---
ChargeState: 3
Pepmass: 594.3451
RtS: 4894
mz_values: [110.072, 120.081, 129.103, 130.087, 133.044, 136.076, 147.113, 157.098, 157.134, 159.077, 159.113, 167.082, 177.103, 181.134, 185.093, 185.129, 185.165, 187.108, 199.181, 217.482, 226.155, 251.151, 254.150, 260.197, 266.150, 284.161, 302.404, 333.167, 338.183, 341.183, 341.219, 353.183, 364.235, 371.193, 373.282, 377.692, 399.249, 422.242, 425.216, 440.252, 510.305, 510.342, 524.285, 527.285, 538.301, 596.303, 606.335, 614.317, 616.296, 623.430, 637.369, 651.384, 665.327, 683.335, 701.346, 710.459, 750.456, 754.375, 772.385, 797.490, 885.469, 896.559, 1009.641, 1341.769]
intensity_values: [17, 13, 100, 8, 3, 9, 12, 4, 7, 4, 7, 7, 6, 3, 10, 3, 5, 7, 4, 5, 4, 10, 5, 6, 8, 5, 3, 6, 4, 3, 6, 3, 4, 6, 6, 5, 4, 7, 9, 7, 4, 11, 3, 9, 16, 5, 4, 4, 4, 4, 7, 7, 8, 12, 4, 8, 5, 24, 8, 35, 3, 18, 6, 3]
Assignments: y1 = 147.113, y2 = 260.197, y3 = 373.282, y4 = 510.342, y5 = 623.430, y6 = 710.459, y7 = 797.490, y7++ = 399.249, y8 = 896.559, y9 = 1009.641, y13 = 1341.769, b1 = 157.098, b2 = 254.150, b3 = 341.183, b4 = 440.252, b5 = 527.285, b6 = 614.317, b7 = 701.346, b8 = 772.385, b9 = 885.469, y1-NH3 = 130.087, b4-H2O = 422.242, b6-H2O = 596.303, b7-H2O = 683.335, b8-H2O = 754.375, a1 = 129.103, a2 = 226.155, int AL-CO = 157.134, int SA = 159.077, int SV-CO = 159.113, int PS-H2O = 167.082, int PS = 185.093, int AL = 185.129, int SV = 187.108, int LH = 251.151, int PSV-H2O = 266.150, int PSV = 284.161, int SLH = 338.183, int LHL = 364.235, int PSVS = 371.193, int SSLH = 425.216, H immonium = 110.072
Possible peptides:
1. (cam)-VPSVSSSALVSSLHLLK, probable
Molecular formula: C79H137N21O25; Mass error: +2.3 ppm; Intensity explained: 77%; Bond coverage: 16 of 16; Species: Homo sapiens; Precursor neutral mass: 1780.013 Da

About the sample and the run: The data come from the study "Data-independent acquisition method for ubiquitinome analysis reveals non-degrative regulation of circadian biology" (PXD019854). Sample source (organism): Homo sapiens. Experimental condition: strain: U2OS; material: cells; treatment: MG132 (proteasome inhibitor); dose: 10 µM; time: 4 h; medium: DMEM with 10% fetal bovine serum; extract: diGly (K-ε-GG) antibody enrichment; fraction: pool P1. Protease: trypsin. For these measurements the instrument was Q Exactive and fragmentation was done by HCD.